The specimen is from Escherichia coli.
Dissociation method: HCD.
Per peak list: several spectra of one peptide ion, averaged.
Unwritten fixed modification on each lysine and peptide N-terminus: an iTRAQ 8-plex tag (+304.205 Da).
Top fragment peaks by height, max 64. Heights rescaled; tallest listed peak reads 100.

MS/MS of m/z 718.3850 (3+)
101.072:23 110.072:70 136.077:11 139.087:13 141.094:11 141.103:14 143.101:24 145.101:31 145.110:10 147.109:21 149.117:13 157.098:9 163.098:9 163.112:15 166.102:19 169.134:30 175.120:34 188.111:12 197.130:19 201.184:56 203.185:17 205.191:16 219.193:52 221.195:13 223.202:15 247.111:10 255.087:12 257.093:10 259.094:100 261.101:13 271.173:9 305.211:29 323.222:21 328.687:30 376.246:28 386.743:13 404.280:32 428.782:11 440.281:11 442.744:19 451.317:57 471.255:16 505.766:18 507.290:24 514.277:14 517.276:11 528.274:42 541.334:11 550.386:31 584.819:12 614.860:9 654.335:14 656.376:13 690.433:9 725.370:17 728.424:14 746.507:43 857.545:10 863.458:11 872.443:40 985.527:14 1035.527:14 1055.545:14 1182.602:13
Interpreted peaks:
* 175.12 = y1 +R
* 517.28 = y4 +NLD
* 654.34 = y5 +H
* 725.37 = y6 +A
* 872.44 = y7 +F
* 985.53 = y8 +I
* 404.28 = b1 +V
* 541.33 = b2 +H
* 271.17 = b2++
* 656.38 = b3 +D
* 328.69 = b3++
* 442.74 = b5++ +LD
* 471.26 = b6++ +G
* 1055.55 = b7 +N
* 528.27 = b7++
* 584.82 = b8++ +L
* 110.07 = imm H
* 305.21 = tag ion
Candidate sequences:
1) VHDLDGNLIFAHNLDR	0.99
PTMs: only the fixed ones | Elemental formula: C88[13C]7H149N28[15N]O28 | Matched intensity: 31% | Bonds covered: 12 of 15 | From protein: Pyridoxal phosphate phosphatase YigL (yigL, P27848) | Taxon: Escherichia coli | Residues the ladder does not order: L4-D5, N13-D15